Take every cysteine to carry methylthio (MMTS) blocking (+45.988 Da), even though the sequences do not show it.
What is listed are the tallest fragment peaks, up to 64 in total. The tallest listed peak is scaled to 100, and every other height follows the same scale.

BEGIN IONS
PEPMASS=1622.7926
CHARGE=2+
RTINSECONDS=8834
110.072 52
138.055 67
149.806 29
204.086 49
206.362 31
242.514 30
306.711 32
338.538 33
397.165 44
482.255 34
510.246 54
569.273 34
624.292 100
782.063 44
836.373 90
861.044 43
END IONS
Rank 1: MQHLNPDPQLIPEQITTDINPECLVSPR 0.60
Neutral mass: 3243.571 Da
Peak assignments: 397.165 is b3 | 510.246 is b4 | 624.292 is b5 | 836.373 is b7 | 482.255 is a4 | 110.072 is imm(H)

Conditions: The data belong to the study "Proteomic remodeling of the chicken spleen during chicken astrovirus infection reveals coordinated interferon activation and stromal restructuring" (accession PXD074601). Species sampled: Gallus gallus. The sample: strain: specific-pathogen-free White Leghorn; material: spleen; time: 4 days post-infection. The digestion used trypsin. The instrument in this experiment was Q Exactive.